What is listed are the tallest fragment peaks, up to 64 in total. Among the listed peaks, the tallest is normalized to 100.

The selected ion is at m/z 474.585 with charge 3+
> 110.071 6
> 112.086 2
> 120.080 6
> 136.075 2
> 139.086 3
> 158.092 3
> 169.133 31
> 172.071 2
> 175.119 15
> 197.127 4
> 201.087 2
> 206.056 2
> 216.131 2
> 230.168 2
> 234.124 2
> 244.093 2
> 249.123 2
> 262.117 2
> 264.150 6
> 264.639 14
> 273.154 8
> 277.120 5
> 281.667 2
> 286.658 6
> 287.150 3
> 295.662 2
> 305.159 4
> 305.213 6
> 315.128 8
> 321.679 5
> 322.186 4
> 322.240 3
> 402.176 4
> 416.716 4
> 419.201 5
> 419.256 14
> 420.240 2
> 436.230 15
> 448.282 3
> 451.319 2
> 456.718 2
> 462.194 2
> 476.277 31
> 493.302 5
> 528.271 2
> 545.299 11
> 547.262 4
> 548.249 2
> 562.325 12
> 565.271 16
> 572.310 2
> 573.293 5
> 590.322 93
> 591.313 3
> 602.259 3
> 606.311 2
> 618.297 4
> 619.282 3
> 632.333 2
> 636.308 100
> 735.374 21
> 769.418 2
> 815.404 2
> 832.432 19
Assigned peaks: y1 175.119, y2 322.186, y3 436.230, y4 565.271, y5 636.308, y6 735.374, y7 832.432, y7²⁺ 416.716, b1 419.256, b2 476.277, b3 590.322, y1-NH3 158.092, y2-NH3 305.159, y3-NH3 419.201, y4-H2O 547.262, y4-NH3 548.249, y5-H2O 618.297, y5-NH3 619.282, y7-NH3 815.404, b3-H2O 572.310, b3-NH3 573.293, b5-NH3 769.418, a2 448.282, a3 562.325, internal PV-CO 169.133, internal GN 172.071, internal PV 197.127, internal AE 201.087, internal NF-CO 234.124, internal EN 244.093, internal NF 262.117, internal AEN 315.128, internal AENF 462.194, imm. R-NH3 112.086, imm. F 120.080, intact tag 305.213
Leading candidate: (+304.21)-NGNPVAENFR
How sure: high
Modified residues: a TMTpro tag on the N-terminus
Elemental formula: C55[13C]7H97N17[15N]2O19
Cleavages seen: 9 of 9
Protein match: Prostaglandin reductase 2 (PTGR2, Q8N8N7)
Protein positions: 15-24
Observed mass: 1420.733 Da

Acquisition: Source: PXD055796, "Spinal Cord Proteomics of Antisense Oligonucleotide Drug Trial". organism=Homo sapiens. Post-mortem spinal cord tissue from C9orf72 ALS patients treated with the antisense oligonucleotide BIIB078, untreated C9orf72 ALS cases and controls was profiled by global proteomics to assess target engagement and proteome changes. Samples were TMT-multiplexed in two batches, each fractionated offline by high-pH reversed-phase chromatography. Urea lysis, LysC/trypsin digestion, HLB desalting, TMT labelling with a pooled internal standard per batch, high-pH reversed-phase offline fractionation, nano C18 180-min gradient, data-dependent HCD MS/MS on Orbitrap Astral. The protease here was trypsin. Note that the data were acquired on Orbitrap Astral with HCD fragmentation.